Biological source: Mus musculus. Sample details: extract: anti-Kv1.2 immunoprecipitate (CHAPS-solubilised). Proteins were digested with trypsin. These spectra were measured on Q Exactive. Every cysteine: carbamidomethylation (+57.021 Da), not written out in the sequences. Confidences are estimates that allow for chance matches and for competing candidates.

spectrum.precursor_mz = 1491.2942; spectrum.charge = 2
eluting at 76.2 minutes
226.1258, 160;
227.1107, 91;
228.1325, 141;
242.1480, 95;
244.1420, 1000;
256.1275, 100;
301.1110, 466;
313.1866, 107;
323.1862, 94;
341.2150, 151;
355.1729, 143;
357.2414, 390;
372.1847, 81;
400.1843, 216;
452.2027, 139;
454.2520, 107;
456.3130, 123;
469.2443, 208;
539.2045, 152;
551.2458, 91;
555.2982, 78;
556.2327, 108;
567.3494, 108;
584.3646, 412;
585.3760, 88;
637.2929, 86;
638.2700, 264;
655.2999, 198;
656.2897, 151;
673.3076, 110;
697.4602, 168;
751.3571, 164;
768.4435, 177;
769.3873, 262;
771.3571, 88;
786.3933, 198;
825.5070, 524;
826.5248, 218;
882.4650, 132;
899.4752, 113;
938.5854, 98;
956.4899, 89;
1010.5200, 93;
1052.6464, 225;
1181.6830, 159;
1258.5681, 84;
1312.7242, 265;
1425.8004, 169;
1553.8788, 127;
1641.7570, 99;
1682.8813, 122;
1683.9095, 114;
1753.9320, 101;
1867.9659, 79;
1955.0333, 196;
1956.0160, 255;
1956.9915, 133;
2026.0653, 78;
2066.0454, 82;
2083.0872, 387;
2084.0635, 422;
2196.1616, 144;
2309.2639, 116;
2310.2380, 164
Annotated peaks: y3 357.24 | y4 456.31 | y5 584.36 | y6 697.46 | y8 825.51 | y9 938.59 | y10 1052.65 | y11 1181.68 | y12 1312.72 | y13 1425.80 | y14 1553.88 | y15 1682.88 | y16 1753.93 | y17 1867.97 | y18 1955.03 | y19 2026.07 | y20 2083.09 | y21 2196.16 | y22 2309.26 | b3 301.11 | b4 400.18 | b7 673.31 | b8 786.39 | b9 899.48 | b10 956.49 | y5-NH3 567.35 | y14-H2O 2+ 768.44 | y20-NH3 2066.05 | b6-H2O 556.23 | b7-H2O 655.30 | b7-NH3 656.29 | b8-NH3 769.39 | b9-NH3 882.47 | b11-NH3 1010.52 | a4 372.18 | int. NI 228.13 | int. QL 242.15 | int. AIQ 313.19 | int. IQV 341.22
Proposed peptides: {"NEGVSSVLLGASNAEQLMENIGAIQVLPK": "99%"}
Modified residues: none
Bonds covered: 21 of 28
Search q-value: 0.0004
Protein match: Voltage-gated potassium channel subunit beta-2 (Kcnab2, P62482)
Protein positions: 314-342
Taxon: Mus musculus
Neutral mass: 2980.574 Da
Order not fixed by the main ion series: N1-G3, S5-V7, G22-A23, L27-K29